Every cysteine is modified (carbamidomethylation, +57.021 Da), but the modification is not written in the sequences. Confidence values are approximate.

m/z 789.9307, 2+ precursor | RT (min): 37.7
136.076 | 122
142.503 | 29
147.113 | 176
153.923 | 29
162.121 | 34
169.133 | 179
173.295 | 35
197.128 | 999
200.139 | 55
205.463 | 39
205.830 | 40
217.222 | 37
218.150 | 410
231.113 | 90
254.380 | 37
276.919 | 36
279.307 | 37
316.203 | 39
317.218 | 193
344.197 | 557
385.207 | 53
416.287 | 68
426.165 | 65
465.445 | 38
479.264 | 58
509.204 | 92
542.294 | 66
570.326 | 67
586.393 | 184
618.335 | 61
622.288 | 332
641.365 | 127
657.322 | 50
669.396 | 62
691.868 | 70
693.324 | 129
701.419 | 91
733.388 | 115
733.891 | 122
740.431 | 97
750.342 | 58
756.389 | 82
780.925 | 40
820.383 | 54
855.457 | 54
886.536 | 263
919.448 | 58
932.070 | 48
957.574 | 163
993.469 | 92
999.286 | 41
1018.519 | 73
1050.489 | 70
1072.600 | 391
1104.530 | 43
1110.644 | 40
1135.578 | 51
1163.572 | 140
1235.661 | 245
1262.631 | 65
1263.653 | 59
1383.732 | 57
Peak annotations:
- y1, 147.113
- y2, 218.150
- y3, 317.218
- y4, 416.287
- y6, 586.393
- y7, 701.419
- y9, 886.536
- y10, 957.574
- y11, 1072.600
- y12, 1235.661
- y12++, 618.335
- y13++, 691.868
- b2, 197.128
- b3, 344.197
- b5, 622.288
- b6, 693.324
- b7, 750.342
- b9, 993.469
- b10, 1050.489
- b11, 1163.572
- b12, 1262.631
- y2-H2O, 200.139
- a2, 169.133
- a3, 316.203
- a11, 1135.578
- prec-H2O++, 780.925
- int. DGLV, 385.207
- int. FYD, 426.165
- imm(Y), 136.076
Call: (+26.02)-IGFYDAGKDGLVVAK
How sure: 85%
Lower-ranked matches: none found
Mods: an acetaldehyde adduct on the N-terminus | Backbone bonds with an ion: 13 of 14 | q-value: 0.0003 | Organism: Flavobacterium johnsoniae | Neutral mass: 1577.847 Da | Order not shown by the fragments: I1-G2

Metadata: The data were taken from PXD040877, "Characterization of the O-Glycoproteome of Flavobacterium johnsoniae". Sample species: Flavobacterium johnsoniae UW101. Protein digestion was performed with trypsin. Mass spectrometer: Orbitrap Fusion Lumos.